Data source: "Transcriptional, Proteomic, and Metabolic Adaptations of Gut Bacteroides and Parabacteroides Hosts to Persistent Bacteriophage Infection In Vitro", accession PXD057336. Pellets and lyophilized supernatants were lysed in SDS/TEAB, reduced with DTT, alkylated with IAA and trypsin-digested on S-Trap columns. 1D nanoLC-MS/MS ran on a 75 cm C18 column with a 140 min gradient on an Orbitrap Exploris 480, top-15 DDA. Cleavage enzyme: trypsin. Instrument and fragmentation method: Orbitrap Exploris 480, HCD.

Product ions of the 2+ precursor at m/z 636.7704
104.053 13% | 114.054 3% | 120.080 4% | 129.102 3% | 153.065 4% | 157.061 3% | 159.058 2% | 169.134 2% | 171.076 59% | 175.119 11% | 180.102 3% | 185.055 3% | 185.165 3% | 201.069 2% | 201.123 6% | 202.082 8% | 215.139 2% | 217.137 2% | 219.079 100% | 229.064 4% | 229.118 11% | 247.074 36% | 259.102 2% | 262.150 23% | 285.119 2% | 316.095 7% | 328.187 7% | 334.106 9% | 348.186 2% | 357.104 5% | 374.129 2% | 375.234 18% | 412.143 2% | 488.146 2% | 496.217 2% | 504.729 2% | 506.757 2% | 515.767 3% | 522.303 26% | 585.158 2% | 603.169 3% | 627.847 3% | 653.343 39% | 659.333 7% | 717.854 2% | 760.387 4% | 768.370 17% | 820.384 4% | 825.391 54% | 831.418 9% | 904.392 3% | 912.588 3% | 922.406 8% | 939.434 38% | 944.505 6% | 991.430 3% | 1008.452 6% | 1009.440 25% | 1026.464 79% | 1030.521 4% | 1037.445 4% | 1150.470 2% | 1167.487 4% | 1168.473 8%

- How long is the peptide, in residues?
  11 residues in total.

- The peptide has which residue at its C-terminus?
  Arginine (R)

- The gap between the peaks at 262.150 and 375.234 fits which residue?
  Observed 113.084, residue mass 113.084, matched to leucine or isoleucine (L/I).

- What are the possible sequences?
  1. DMSNGDMFLSR [0.99]

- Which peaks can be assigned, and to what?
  [(219.079, "a2"), (1026.464, "y9"), (825.391, "y7"), (653.343, "y5"), (939.434, "y8"), (247.074, "b2"), (522.303, "y4"), (1009.440, "y9-17"), (262.150, "y2"), (375.234, "y3"), (768.370, "y6"), (104.053, "Imm-M"), (175.119, "y1"), (334.106, "b3"), (202.082, "int(SN)"), (922.406, "y8-17"), (316.095, "b3-18"), (201.123, "int(LS)"), (1008.452, "y9-18"), (229.064, "b2-18"), (120.080, "Imm-F"), (603.169, "b6-17"), (374.129, "int(SNGD)"), (504.729, "y9-18^2"), (488.146, "b5-17"), (259.102, "int(SNG)")]
Probably co-isolated: DLVIATPDVGGSK, charge 2, m/z 636.34; its peaks: b2 229.118, b3 328.187, y4 348.186, y7 659.333, y8 760.387, y9 831.418, y10 944.505